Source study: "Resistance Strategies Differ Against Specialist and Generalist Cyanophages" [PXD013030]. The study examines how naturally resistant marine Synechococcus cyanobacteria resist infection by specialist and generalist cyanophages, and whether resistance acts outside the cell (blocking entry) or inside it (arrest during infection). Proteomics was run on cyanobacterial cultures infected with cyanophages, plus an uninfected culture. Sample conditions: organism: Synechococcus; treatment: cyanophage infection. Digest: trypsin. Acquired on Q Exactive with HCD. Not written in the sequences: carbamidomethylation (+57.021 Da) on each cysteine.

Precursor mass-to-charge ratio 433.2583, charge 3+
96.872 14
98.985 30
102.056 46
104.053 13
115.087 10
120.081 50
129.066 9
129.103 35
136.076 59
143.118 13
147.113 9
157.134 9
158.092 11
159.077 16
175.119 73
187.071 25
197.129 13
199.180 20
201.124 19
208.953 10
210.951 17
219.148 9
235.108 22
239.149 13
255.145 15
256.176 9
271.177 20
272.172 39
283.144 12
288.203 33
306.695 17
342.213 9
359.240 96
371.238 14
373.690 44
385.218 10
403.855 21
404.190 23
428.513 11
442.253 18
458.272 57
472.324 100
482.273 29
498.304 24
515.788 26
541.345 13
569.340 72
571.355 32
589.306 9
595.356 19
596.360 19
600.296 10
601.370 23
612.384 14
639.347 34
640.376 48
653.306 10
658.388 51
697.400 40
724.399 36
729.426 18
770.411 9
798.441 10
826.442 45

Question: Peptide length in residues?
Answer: Number of residues: 12.

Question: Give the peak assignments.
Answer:
175.119	y1 +R
288.203	y2 +L
359.240	y3 +A
472.324	y4 +L
601.370	y5 +E
658.388	y6 +G
729.426	y7 +A
385.218	b3 +IRD
498.304	b4 +L
569.340	b5 +A
640.376	b6 +A
697.400	b7 +G
826.442	b8 +E
158.092	y1-NH3
271.177	y2-NH3
342.213	y3-NH3
541.345	a5
612.384	a6
102.056	imm E

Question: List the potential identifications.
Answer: IRDLAAGELALR [confident]

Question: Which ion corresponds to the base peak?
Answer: Ion y4 is the peak at m/z 472.324: the last 4 residues (LALR), charge 1+.

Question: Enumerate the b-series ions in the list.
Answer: b3, b4, b5, b6, b7 and b8.